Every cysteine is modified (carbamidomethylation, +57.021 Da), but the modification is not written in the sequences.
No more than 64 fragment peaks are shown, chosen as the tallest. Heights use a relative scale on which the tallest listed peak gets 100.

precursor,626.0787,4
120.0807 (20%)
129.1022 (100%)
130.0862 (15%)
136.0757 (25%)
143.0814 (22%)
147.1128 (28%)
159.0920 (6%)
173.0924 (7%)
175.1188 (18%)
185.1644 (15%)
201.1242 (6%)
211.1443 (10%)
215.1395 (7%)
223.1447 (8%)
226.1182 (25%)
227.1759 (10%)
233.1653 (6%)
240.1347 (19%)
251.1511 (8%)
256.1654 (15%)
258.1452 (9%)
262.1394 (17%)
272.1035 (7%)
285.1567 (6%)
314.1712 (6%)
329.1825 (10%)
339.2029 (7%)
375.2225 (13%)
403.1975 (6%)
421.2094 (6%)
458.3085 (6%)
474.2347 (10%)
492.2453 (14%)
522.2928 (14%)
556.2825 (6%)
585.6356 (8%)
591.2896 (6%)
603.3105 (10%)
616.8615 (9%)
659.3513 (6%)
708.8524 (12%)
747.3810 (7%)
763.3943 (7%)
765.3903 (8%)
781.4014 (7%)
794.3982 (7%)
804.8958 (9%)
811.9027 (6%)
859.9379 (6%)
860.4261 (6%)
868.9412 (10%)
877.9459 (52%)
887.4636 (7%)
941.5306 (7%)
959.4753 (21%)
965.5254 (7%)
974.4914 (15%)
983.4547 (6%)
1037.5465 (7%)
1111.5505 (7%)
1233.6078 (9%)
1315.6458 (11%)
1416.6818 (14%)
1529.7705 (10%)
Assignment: [Carbamyl]-VIAEKYPQLTGFHSDLHFLDK
Probability: 0.99
Elemental formula: C116H173N29O33; Calculated mass: 2500.2751 Da; Error: +4.2 ppm; Explained intensity: 70%; Bonds covered: 16 of 20; Source protein: Formin-like protein 1 (FMNL1, O95466); Protein positions: 886-906; Organism: Homo sapiens; Observed mass: 2500.286 Da; Residues the ladder does not order: A3-K5, P7-Q8, G11-F12
Assigned peaks: [(120.0807, "imm F"), (129.1022, "y1-H2O"), (130.0862, "y1-NH3"), (136.0757, "imm Y"), (143.0814, "b1"), (147.1128, "y1"), (215.1395, "int(LT)"), (226.1182, "int(PQ)"), (251.1511, "int(LH)"), (256.1654, "b2"), (258.1452, "y6^3+"), (262.1394, "y2"), (314.1712, "int(IAE)"), (329.1825, "int(AEK)"), (339.2029, "int(PQL)"), (375.2225, "y3"), (403.1975, "int(EKY-H2O)"), (421.2094, "int(EKY)"), (492.2453, "int(AEKY)"), (522.2928, "y4"), (556.2825, "y9^2+"), (585.6356, "y15^3+"), (659.3513, "y5"), (708.8524, "y12^2+"), (747.3810, "b19^3+"), (765.3903, "y13^2+"), (868.9412, "y15-H2O^2+"), (877.9459, "y15^2+"), (887.4636, "y7"), (959.4753, "y16^2+"), (974.4914, "y8"), (1111.5505, "y9"), (1315.6458, "y11"), (1416.6818, "y12"), (1529.7705, "y13")]

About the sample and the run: The sample was prepared from Homo sapiens. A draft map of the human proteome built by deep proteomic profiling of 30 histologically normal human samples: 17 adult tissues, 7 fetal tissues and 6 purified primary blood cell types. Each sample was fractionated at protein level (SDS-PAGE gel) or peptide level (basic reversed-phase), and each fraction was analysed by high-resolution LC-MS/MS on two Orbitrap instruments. Sample details: clinical group: histologically normal; time: adult; material: natural killer cells; extract: basic reversed-phase peptide fractionation; method: basic reversed-phase fractionation, LTQ Orbitrap Elite; fraction: 22. Digest: trypsin. Fragmentation type: HCD.